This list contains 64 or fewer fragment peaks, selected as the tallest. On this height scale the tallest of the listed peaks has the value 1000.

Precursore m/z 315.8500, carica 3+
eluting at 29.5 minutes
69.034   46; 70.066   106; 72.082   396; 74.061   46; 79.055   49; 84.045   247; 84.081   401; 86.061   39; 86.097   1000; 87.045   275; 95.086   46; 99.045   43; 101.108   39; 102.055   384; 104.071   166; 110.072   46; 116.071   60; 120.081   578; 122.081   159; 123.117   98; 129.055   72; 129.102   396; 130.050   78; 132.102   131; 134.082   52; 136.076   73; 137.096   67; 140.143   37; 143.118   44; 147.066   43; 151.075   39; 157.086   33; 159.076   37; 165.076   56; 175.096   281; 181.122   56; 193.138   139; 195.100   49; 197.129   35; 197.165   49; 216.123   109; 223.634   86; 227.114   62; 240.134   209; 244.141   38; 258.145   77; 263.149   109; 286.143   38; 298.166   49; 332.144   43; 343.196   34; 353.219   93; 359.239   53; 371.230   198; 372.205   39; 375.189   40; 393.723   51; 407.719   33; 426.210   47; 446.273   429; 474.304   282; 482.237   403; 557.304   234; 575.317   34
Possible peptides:
1) KELESRAL (prob. 99%)
Monoisotopic mass: 944.5291 Da
Error: -1.0 ppm
Explained intensity: 41%
Backbone bonds with an ion: 6 of 7
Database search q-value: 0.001
From protein: Cell division cycle and apoptosis regulator protein 1 (CCAR1, Q8IX12)
Location: 646-653
Organism: Homo sapiens
Matched peaks:
84.045 imm(E-H2O)
84.081 imm(K-NH3)
86.097 imm(L/I)
101.108 a1
102.055 imm(E)
132.102 y1
240.134 b2-H2O
258.145 b2
353.219 b3-H2O
359.239 y3
371.230 b3
372.205 b6++
446.273 y4
557.304 y5-H2O
575.317 y5

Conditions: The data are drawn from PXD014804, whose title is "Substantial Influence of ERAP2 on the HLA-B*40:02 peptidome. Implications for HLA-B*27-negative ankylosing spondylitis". Sample from Homo sapiens. Recorded for this sample: strain: HMy2.C1R transfected with HLA-B*40:02; material: B lymphoblastoid cells; extract: HLA class I-bound peptides (W6/32 immunoaffinity, acid elution). Prep note: protease digestion skipped. The spectra come from Q Exactive, and fragmentation was by HCD.